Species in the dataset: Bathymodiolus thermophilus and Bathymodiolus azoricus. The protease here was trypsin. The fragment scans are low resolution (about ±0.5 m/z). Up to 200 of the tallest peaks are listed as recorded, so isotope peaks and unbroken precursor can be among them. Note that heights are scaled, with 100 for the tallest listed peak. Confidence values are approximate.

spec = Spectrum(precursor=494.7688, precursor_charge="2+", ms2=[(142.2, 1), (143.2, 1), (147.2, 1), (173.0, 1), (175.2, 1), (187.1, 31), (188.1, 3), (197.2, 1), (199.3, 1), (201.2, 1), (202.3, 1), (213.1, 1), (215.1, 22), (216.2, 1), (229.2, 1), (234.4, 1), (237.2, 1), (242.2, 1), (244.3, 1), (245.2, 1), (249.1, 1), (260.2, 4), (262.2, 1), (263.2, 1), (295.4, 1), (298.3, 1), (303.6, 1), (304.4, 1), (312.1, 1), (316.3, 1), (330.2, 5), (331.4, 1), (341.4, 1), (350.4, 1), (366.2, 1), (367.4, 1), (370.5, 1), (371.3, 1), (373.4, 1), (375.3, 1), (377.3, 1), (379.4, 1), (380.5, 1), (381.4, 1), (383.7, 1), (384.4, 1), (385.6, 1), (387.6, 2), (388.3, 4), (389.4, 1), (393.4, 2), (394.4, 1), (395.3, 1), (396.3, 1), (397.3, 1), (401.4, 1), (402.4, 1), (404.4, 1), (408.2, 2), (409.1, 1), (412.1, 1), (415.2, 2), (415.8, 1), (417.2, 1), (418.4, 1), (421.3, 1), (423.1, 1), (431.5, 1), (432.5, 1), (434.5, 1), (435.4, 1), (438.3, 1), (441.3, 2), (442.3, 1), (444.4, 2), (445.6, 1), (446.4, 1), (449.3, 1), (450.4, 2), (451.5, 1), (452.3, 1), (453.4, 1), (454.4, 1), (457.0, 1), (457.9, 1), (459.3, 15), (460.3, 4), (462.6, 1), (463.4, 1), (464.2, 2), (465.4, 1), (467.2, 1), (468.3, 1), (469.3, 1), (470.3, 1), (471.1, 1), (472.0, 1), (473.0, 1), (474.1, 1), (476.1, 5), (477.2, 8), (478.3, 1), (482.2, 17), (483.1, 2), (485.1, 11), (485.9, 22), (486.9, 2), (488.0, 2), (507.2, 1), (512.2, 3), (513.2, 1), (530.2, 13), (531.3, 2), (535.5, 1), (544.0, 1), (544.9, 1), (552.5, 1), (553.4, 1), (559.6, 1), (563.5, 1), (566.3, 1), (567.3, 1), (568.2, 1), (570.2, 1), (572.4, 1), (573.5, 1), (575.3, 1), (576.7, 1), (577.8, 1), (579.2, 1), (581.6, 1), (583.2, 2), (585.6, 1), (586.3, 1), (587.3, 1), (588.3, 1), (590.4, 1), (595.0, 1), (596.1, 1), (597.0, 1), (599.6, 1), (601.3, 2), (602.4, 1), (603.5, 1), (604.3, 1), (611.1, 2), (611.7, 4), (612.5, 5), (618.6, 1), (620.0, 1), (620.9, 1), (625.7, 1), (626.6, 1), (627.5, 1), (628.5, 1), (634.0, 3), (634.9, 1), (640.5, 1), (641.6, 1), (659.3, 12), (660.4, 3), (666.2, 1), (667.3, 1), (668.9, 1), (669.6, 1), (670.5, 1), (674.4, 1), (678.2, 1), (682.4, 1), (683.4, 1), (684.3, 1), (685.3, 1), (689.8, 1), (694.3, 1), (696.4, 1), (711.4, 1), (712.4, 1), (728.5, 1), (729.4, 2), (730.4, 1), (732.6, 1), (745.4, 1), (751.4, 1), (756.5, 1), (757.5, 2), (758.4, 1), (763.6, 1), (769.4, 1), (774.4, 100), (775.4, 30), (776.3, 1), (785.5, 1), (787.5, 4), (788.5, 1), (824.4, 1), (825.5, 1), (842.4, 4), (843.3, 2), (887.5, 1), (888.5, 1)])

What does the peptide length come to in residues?
9 residues in total.

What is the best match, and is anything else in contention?
* TLDEAAQIK (confident, 99%)

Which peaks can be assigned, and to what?
774.4  y7+
187.1  a2+
775.4  y7+ 13C
215.1  b2+
485.9  precursor-H2O++
459.3  y4+
530.2  b5+ or y5+
659.3  y6+
388.3  y3+
460.3  y4+ 13C
842.4  b8+
260.2  y2+
660.4  y6+ 13C
512.2  b5-H2O+
583.2  b6-H2O+
601.3  b6+
843.3  b8+ 13C
602.4  b6+ 13C
389.4  y3+ 13C
513.2  b5-H2O+ 13C